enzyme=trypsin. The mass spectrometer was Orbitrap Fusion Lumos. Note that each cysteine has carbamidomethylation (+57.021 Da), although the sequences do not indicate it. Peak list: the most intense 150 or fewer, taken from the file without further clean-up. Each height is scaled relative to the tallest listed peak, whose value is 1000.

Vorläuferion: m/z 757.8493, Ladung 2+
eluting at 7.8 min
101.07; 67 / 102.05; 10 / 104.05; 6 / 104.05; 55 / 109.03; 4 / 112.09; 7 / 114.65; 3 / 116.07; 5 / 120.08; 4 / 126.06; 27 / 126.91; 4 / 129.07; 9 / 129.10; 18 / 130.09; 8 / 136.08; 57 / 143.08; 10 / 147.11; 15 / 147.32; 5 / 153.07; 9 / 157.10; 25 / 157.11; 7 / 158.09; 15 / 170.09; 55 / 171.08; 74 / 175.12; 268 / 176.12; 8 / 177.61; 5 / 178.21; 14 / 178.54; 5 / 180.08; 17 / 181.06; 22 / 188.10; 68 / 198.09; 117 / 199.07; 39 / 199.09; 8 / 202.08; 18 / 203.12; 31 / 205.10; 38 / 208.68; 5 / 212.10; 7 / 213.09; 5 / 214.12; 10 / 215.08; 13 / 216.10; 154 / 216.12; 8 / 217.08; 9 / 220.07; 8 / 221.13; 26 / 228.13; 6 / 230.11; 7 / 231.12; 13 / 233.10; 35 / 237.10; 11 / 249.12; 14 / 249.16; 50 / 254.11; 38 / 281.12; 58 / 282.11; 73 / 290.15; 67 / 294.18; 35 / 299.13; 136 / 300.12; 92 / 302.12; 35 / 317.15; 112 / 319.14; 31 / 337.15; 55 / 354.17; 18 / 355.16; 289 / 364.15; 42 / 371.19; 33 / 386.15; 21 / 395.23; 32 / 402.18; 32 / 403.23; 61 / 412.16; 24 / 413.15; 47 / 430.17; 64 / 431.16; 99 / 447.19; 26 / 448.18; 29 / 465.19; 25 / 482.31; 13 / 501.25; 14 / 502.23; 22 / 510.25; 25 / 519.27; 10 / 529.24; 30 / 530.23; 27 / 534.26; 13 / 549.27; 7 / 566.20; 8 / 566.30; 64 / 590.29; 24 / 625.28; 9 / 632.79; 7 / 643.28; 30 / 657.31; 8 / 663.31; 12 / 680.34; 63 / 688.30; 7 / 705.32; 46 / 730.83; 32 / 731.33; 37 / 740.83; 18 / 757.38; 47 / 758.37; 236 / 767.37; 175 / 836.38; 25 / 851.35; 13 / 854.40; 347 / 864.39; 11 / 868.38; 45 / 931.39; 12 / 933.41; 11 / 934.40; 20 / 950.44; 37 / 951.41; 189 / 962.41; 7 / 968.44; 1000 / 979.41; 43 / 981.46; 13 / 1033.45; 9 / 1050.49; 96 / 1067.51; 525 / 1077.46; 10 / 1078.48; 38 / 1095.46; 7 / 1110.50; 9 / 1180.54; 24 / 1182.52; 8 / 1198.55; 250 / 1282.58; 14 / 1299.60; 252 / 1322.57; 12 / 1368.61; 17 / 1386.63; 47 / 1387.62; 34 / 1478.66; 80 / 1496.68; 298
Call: QSTMVNSSNYLDR
Estimated confidence: 0.99
Modifications: none | Molecular formula: C61H99N19O24S | Calculated mass: 1513.6831 Da | Backbone bonds with an ion: 11 of 12 | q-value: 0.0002 | Observed mass: 1513.684 Da
Marked peaks: a1 (101.07), M immonium (104.05), R-NH3 immonium (112.09), Y immonium (136.08), y1-H2O (157.11), y1-NH3 (158.09), y1 (175.12), y1 isotope (176.12), a2 (188.10), b2-H2O (198.09), b2-NH3 (199.07), b2-H2O isotope (199.09), NS internal (202.08), MV-CO internal (203.12), TM-CO internal (205.10), VN internal (214.12), TM-H2O internal (215.08), b2 (216.10), MV internal (231.12), TM internal (233.10), y2 (290.15), b3-H2O (299.13), b3-NH3 (300.12), b3 (317.15), y3 (403.23), b4-H2O (430.17), b4-NH3 (431.16), b4 (448.18), b5-H2O (529.24), b5-NH3 (530.23), y9^2 (534.26), y4-NH3 (549.27), b6-H2O (643.28), y5-NH3 (663.31), y5 (680.34), y6 (767.37), y7-H2O (836.38), y7 (854.40), b9-H2O (931.39), y8-H2O (950.44), y8-NH3 (951.41), y8 (968.44), y9-NH3 (1050.49), y9 (1067.51), y10-H2O (1180.54), y10 (1198.55), y11-NH3 (1282.58), y11 (1299.60), b12-H2O (1322.57), y12-H2O (1368.61), y12 (1386.63)